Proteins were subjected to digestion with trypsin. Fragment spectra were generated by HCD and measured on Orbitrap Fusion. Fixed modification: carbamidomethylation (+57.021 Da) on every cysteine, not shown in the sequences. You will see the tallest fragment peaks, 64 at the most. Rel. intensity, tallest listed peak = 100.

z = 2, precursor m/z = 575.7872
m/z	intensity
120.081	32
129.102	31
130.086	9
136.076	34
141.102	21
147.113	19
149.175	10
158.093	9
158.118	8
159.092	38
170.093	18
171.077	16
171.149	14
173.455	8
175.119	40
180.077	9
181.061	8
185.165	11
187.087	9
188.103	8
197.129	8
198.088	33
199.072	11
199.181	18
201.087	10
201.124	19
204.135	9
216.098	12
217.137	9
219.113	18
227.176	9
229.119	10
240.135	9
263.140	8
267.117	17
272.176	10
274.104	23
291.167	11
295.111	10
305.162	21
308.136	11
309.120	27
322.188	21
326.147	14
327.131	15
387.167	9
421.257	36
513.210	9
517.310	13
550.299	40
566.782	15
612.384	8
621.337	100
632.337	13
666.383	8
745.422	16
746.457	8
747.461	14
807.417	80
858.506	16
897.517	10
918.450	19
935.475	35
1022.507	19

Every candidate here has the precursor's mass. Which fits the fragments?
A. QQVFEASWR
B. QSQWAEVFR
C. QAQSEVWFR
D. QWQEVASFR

B, QSQWAEVFR.

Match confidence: 99%
Ions assigned:
  621.337 y5
  807.417 y6
  175.119 y1
  550.299 y4
  159.092 immonium W
  421.257 y3
  935.475 y7
  198.088 b2-H2O
  120.081 immonium F
  322.188 y2
  305.162 y2-NH3
  1022.507 y8
  918.450 y7-NH3
  201.124 EV-CO internal
  566.782 precursor-H2O(2+)
  327.131 b3-NH3
  326.147 b3-H2O
  216.098 b2
  199.072 b2-NH3
  229.119 EV internal
  201.087 AE internal
  513.210 b4-NH3
  158.093 y1-NH3
  387.167 WAE internal
  188.103 a2